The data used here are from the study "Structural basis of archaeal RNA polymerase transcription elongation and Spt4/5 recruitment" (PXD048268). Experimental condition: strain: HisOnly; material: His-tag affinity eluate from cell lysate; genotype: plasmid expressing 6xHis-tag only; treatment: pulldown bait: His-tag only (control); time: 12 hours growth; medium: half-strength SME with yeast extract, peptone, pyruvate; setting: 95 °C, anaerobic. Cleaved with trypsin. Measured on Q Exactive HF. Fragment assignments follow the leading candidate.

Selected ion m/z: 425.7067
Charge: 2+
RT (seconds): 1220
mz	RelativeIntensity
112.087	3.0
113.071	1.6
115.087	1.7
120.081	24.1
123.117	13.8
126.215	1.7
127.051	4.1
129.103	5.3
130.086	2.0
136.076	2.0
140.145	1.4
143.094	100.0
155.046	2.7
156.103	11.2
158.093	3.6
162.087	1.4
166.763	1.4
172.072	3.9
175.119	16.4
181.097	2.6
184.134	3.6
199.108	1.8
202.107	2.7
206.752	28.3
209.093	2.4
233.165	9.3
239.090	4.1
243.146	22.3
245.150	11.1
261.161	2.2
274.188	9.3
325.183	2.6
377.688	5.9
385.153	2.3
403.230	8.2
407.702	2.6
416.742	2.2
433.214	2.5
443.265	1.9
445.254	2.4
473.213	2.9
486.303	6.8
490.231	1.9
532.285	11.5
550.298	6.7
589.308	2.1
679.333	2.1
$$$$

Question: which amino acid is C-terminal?
R, that is, arginine.

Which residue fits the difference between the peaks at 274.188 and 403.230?
Subtraction gives 129.042, which matches the residue mass of glutamate (E) (129.043).

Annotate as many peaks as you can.
112.087 (immonium R-17), 120.081 (immonium F), 155.046 (b2-17), 158.093 (y1-17), 172.072 (b2), 175.119 (y1), 274.188 (y2), 403.230 (y3), 532.285 (y4-18), 550.298 (y4)

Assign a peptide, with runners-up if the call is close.
GNEFEVR
Confidence: 0.99

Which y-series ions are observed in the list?
y1, y2, y3 and y4.